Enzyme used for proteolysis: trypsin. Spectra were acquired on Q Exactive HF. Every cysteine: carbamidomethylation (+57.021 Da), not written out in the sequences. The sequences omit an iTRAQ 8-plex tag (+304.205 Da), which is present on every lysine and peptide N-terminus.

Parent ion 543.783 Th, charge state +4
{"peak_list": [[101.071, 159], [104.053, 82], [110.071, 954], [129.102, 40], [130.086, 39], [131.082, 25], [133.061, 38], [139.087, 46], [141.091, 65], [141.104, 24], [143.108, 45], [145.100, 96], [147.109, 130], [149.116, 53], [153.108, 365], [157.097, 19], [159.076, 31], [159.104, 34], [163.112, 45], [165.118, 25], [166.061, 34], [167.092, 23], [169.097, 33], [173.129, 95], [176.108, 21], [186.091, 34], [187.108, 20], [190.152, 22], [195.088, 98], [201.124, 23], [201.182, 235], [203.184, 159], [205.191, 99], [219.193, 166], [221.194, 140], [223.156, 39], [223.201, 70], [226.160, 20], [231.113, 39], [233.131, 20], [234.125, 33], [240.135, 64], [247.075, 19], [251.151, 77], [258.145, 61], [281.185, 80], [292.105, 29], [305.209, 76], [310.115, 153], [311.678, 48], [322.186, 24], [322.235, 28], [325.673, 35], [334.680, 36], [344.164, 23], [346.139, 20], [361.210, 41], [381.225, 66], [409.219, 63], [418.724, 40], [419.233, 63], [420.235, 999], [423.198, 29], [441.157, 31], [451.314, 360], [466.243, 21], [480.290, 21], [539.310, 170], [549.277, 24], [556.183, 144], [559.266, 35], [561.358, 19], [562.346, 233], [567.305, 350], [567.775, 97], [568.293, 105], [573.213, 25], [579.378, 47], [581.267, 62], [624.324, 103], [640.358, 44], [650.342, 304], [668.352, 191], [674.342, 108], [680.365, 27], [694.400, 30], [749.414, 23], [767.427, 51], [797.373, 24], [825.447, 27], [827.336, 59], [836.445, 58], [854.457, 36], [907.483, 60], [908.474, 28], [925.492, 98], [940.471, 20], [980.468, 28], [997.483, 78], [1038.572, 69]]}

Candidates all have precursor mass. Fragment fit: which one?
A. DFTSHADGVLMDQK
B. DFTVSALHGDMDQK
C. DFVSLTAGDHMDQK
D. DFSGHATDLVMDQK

B

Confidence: secure
What each peak is: 101.071 [imm(Q)], 104.053 [imm(M)], 110.071 [imm(H)], 131.082 [int SA-CO], 159.076 [int SA], 167.092 [int HG-CO], 169.097 [int VS-H2O], 173.129 [int TV-CO], 187.108 [int VS], 195.088 [int HG], 201.124 [int TV], 223.156 [int LH-CO], 226.160 [y1^2], 240.135 [int VSA-H2O], 247.075 [int DM], 251.151 [int LH], 258.145 [int VSA], 305.209 [whole tag], 310.115 [int HGD], 322.186 [int ALH], 409.219 [int SALH], 420.235 [b1], 423.198 [int LHGD], 451.314 [y1], 539.310 [a2], 559.266 [y7-NH3^2], 562.346 [y2-NH3], 567.305 [b2], 567.775 [y7^2], 579.378 [y2], 624.324 [y8^2], 640.358 [a3], 650.342 [b3-H2O], 668.352 [b3], 674.342 [b10^2], 694.400 [y3], 749.414 [b4-H2O], 767.427 [b4], 797.373 [b12^2], 825.447 [y4], 836.445 [b5-H2O], 854.457 [b5], 907.483 [b6-H2O], 925.492 [b6], 940.471 [y5], 980.468 [y6-NH3], 997.483 [y6], 1038.572 [b7]